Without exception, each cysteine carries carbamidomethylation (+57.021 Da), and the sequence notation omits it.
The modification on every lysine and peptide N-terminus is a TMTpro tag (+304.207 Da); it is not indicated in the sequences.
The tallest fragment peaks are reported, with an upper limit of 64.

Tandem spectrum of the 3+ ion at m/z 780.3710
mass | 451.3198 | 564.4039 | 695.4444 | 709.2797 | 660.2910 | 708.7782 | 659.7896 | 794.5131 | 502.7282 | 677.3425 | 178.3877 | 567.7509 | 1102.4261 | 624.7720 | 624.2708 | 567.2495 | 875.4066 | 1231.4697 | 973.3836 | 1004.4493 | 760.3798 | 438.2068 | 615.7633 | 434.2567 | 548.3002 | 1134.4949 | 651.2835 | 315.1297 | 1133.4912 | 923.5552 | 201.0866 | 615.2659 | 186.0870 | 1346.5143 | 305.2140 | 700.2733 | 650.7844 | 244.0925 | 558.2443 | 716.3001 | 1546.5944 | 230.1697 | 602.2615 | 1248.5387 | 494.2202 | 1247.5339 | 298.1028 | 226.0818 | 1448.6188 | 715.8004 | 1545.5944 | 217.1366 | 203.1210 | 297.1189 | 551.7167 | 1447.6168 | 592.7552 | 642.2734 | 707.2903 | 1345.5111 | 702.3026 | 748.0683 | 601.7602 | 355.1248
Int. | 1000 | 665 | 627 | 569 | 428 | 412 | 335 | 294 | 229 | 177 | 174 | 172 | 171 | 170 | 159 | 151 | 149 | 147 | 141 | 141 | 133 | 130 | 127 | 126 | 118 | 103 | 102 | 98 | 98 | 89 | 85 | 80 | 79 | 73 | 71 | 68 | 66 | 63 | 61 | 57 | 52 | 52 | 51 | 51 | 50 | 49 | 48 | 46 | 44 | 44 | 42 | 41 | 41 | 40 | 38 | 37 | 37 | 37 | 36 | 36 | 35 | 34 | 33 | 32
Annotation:
int(NA)	186.0870
int(AE)	201.0866
int(NE-H2O)	226.0818
int(NE)	244.0925
int(ENA-H2O)	297.1189
cleaved tag	305.2140
int(ENA)	315.1297
b1	434.2567
y1	451.3198
b2	548.3002
y2	564.4039
b3	677.3425
y3	695.4444
b4-H3PO4	760.3798
y4	794.5131
b5-H3PO4	875.4066
y5	923.5552
b5	973.3836
b6-H3PO4	1004.4493
b6	1102.4261
b7-H3PO4	1133.4912
b7-H3PO4 isotope	1134.4949
b7	1231.4697
b8-H3PO4	1247.5339
b8-H3PO4 isotope	1248.5387
b8	1345.5111
b10-H3PO4	1447.6168
b10-H3PO4 isotope	1448.6188
b10	1545.5944
b10 isotope	1546.5944
First choice: ENET[Phospho]DEENAEVMIK
ID confidence: 99%
Other candidates: none close
Chemical formula: C82[13C]14H158N19[15N]4O39PS
Monoisotopic mass: 2338.0897 Da
Intensity explained: 54%
Backbone bonds with an ion: 12 of 13
Taxon: Mus musculus

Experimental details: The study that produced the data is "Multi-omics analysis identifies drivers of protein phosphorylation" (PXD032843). Origin (species): Mus musculus. The sample: strain: Collaborative Cross strains (mixed in multiplex); material: kidney; treatment: fasted 6 hours; extract: Fe-NTA phosphopeptide enrichment; multiplexed samples: male and female mice of 58 Collaborative Cross strains plus pooled reference. The digesting enzyme was trypsin. Peptides were fragmented with HCD.